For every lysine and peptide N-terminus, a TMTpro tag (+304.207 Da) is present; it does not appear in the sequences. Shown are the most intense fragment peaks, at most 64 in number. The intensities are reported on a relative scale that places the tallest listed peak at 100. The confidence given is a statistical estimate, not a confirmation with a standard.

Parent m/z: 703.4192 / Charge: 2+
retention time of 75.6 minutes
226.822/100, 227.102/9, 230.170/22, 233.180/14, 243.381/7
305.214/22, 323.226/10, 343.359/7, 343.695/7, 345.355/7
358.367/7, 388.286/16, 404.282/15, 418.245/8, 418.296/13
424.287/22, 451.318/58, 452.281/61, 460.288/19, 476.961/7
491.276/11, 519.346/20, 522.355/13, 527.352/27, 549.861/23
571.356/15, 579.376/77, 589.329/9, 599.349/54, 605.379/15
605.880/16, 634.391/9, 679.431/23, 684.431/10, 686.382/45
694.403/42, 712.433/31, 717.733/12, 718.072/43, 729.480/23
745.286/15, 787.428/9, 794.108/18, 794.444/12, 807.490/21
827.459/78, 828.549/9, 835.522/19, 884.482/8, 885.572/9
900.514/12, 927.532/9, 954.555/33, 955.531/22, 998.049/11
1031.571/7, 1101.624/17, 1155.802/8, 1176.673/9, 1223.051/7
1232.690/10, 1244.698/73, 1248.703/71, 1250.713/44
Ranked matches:
* FFIDGAK, probability 0.99
Elemental formula: C55[13C]14H106N10[15N]4O16 | Theoretical neutral mass: 1404.8262 Da | Mass error: -1.7 ppm | Matched intensity: 36% | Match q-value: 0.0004 | Species: Bdellovibrio bacteriovorus | Residues the ladder does not order: none
What each peak is: tag ion 305.21; a1 424.29; y1 451.32; b1 452.28; y2 522.36; a2 571.36; y3 579.38; b2 599.35; y4 694.40; b3 712.43; y5 807.49; b4 827.46; b5 884.48; y6 954.56

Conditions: The sample was sourced from Bdellovibrio bacteriovorus HD100. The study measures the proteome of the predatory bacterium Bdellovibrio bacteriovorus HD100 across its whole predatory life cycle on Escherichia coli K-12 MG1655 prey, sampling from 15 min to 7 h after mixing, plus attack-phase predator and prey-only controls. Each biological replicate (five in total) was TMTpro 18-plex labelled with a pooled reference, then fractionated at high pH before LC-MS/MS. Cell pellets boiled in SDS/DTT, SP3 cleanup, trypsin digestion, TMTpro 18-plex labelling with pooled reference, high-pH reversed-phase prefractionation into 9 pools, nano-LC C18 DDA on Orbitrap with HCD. Conditions of this sample: strain: HD100 and K-12 MG1655; material: cell pellet; genotype: wild type; medium: Ca/HEPES buffer. Proteolysis: trypsin. Analysis was carried out on Orbitrap Fusion Lumos.